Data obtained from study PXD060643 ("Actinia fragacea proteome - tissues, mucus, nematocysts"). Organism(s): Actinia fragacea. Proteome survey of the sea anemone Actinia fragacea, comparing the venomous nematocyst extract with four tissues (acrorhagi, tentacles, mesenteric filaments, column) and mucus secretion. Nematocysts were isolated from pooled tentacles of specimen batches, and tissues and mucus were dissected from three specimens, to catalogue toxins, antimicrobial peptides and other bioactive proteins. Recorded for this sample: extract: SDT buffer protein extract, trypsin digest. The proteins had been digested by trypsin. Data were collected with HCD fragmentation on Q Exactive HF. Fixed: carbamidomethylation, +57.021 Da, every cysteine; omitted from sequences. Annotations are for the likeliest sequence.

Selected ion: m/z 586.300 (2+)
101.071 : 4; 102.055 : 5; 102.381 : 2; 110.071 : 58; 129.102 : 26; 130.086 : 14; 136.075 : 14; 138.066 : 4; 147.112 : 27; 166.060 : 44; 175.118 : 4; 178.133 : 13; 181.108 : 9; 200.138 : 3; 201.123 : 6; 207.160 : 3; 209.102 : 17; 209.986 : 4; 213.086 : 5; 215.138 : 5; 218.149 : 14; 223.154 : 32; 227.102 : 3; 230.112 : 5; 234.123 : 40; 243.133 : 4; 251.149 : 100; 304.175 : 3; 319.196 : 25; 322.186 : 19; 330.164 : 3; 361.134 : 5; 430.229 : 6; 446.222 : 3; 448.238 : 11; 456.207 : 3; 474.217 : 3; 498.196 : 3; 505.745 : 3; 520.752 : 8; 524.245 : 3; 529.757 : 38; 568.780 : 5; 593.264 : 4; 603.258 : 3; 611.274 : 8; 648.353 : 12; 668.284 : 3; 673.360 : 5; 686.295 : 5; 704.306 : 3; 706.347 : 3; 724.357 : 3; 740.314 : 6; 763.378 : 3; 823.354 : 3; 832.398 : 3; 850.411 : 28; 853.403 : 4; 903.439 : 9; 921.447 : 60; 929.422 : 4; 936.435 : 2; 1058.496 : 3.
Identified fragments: 147.112 = y1; 218.149 = y2; 319.196 = y3; 448.238 = y4; 648.353 = y6; 763.378 = y7; 850.411 = y8; 921.447 = y9; 529.757 = y10^2; 251.149 = b2; 322.186 = b3; 524.245 = b5; 611.274 = b6; 724.357 = b7; 853.403 = b8; 129.102 = y1-18; 130.086 = y1-17; 200.138 = y2-18; 201.123 = y2-17; 430.229 = y4-18; 832.398 = y8-18; 903.439 = y9-18; 520.752 = y10-18^2; 304.175 = b3-18; 593.264 = b6-18; 706.347 = b7-18; 936.435 = b9-18; 223.154 = a2; 181.108 = int HA-28; 209.102 = int HA; 215.138 = int LE-28; 243.133 = int LE; 330.164 = int SLE; 361.134 = int ASDS; 102.055 = imm E; 110.071 = imm H
Ranked matches:
1) LHASDSLETAK	0.99
Intensity explained: 75%; Bonds covered: 10 of 10; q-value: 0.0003; Protein match: Nucleoside diphosphate kinase (LOC116296968, A0A6P8I8H1); Residues: 118-128; Neutral mass: 1170.585 Da; Residues whose order the peaks leave open: none